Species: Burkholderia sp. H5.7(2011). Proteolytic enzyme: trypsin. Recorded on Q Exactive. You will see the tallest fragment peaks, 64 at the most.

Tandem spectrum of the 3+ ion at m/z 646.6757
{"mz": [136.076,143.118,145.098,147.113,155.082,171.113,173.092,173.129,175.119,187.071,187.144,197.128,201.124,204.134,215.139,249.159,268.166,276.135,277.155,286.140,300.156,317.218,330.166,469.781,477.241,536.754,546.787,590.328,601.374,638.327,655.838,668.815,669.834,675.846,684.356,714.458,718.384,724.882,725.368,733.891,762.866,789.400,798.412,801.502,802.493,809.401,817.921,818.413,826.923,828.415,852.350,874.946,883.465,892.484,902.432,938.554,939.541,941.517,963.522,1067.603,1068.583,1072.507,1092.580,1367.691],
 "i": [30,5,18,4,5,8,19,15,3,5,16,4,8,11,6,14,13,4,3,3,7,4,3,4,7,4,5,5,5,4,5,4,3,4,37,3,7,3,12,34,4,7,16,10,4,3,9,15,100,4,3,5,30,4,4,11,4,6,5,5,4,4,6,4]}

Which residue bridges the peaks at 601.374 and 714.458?
The peaks are 113.084 apart, matching leucine or isoleucine (L/I) with residue mass 113.084.

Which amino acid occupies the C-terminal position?
The residue is lysine (K).

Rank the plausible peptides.
ATIGEVGNEEHSLRQIGK (99%)

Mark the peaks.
[(826.923, "y15++"), (684.356, "y12++"), (733.891, "y13++"), (883.465, "y16++"), (173.092, "b2+"), (145.098, "a2+"), (798.412, "y14++"), (187.144, "internal TI-CO"), (818.413, "y15-NH3++"), (173.129, "internal SL-CO"), (268.166, "b3-H2O+"), (204.134, "y2+"), (938.554, "y8+"), (801.502, "y7+"), (817.921, "y15-H2O++"), (171.113, "internal IG"), (201.124, "internal SL"), (300.156, "internal IGE"), (789.400, "y14-H2O++"), (215.139, "internal TI"), (143.118, "internal IG-CO"), (1067.603, "y9+"), (874.946, "y16-NH3++"), (155.082, "b2-H2O+"), (187.071, "internal GE"), (601.374, "y5+"), (147.113, "y1+"), (469.781, "y8++"), (197.128, "internal TI-H2O"), (317.218, "y3+"), (675.846, "y12-NH3++"), (286.140, "internal GEV"), (714.458, "y6+"), (724.882, "y13-H2O++")]

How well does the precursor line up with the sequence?
From the calculated m/z, 646.6728, an error of +4.4 ppm follows.